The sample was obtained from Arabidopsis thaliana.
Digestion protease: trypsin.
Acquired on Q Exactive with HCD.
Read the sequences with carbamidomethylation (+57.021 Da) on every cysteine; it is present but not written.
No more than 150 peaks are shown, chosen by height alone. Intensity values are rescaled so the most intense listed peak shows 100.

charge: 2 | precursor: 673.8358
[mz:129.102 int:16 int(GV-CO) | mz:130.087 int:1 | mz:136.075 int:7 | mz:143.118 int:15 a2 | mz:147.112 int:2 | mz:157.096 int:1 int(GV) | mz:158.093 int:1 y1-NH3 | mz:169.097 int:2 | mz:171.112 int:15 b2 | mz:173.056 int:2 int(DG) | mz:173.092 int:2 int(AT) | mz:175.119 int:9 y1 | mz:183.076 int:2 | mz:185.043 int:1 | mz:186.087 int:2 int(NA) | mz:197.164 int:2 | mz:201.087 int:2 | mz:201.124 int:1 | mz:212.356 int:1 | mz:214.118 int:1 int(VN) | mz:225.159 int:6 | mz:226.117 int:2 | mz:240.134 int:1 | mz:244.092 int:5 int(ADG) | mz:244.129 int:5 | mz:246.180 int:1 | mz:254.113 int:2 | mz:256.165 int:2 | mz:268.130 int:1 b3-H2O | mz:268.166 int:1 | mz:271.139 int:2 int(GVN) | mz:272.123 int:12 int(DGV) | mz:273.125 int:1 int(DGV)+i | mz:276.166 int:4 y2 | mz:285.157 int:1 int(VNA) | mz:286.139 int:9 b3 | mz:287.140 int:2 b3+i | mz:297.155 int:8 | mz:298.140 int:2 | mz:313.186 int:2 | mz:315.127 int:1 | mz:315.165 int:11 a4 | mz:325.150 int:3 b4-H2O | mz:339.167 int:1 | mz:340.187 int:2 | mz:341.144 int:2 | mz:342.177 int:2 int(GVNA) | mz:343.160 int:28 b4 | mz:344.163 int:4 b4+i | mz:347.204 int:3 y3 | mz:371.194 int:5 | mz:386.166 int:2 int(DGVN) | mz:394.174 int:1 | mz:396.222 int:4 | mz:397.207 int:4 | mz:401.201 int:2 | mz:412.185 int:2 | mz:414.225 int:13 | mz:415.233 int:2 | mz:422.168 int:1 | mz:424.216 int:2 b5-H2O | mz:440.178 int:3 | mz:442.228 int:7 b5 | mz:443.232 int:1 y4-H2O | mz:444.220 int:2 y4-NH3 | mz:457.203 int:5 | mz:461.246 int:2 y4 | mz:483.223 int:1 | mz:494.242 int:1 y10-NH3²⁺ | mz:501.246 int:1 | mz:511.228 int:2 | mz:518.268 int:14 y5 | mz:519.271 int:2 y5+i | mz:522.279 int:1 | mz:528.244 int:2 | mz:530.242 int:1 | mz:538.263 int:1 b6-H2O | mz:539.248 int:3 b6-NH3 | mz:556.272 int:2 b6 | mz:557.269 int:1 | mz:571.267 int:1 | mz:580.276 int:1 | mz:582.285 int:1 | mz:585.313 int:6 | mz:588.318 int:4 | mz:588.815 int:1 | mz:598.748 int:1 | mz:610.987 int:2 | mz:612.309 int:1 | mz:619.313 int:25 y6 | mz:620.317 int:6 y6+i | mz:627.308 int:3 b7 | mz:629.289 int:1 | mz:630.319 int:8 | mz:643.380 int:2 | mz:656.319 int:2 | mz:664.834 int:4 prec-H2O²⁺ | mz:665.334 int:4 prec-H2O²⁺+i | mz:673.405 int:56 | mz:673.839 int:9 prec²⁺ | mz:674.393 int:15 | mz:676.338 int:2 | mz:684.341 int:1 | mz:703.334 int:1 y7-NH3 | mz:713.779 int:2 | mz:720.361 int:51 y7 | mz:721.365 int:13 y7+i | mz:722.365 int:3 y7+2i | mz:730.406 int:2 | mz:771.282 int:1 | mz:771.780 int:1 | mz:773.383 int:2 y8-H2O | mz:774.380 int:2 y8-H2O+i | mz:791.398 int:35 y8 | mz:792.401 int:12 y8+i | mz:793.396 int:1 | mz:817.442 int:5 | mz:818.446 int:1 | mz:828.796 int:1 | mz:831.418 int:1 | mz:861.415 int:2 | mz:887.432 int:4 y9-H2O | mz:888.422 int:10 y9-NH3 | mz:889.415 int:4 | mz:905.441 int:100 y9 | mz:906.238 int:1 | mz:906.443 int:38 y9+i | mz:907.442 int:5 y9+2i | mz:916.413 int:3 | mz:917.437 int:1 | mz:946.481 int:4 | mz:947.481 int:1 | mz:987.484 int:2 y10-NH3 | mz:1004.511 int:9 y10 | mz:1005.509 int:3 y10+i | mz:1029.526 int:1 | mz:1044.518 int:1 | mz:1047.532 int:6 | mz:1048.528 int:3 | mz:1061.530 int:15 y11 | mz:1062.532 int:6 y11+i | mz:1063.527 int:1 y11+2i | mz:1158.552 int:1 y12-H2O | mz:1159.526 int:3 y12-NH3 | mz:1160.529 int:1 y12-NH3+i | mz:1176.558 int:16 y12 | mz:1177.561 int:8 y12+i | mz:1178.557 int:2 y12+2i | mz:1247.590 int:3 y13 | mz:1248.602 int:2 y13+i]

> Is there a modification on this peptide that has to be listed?
No, nothing to report.

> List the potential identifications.
VADGVNATTGNATR [99%]

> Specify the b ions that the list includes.
b2, b3, b4, b5, b6 and b7.

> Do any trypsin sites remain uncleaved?
Missed cleavages: none.